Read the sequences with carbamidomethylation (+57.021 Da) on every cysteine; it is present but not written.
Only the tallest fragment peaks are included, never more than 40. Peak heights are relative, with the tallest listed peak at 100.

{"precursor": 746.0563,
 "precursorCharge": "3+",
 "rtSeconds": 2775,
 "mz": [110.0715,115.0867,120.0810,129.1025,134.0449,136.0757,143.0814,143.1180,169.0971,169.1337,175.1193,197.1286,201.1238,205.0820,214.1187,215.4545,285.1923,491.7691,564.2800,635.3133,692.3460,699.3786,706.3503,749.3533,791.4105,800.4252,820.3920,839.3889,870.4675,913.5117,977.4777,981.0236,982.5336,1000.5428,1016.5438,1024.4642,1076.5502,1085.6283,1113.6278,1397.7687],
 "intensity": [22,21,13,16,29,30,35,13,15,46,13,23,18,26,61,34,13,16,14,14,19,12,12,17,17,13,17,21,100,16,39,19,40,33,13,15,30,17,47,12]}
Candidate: VTDRNITLSLVANPSHLEAAD
Assignment confidence: 0.99
Competing matches: none close
Molecular formula: C95H158N28O34 | Monoisotopic mass: 2235.1495 Da | Matched intensity: 40% | Protein's organism: Homo sapiens | Neutral mass: 2235.147 Da | Termini: one end was not made by the enzyme | Stretches of unproven order: V1-T2, D3-I6, A12-N13, P14-E18
Explained peaks:
| m/z | ion |
|---|---|
| 134.0449 | y1 |
| 205.0820 | y2 |
| 839.3889 | y8 |
| 1024.4642 | y10 |
| 201.1238 | b2 |
| 699.3786 | b6 |
| 800.4252 | b7 |
| 913.5117 | b8 |
| 1000.5428 | b9 |
| 1113.6278 | b10 |
| 1397.7687 | b13 |
| 981.0236 | b18 2+ |
| 1016.5438 | b19 2+ |
| 982.5336 | b9-H2O |
| 491.7691 | b9-H2O 2+ |
| 1085.6283 | a10 |
| 564.2800 | int(PSHLE) |
| 635.3133 | int(PSHLEA) |
| 110.0715 | H immonium |

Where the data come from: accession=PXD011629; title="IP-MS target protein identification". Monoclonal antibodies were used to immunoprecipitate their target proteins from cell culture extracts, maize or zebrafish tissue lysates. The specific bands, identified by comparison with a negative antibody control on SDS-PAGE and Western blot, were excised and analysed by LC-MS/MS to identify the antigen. Sample details: material: SDS-PAGE gel band of immunoprecipitate; treatment: immunoprecipitation with monoclonal antibody; extract: antibody pull-down, in-gel digest. The sample was digested using trypsin. MS2 fragmentation method: HCD.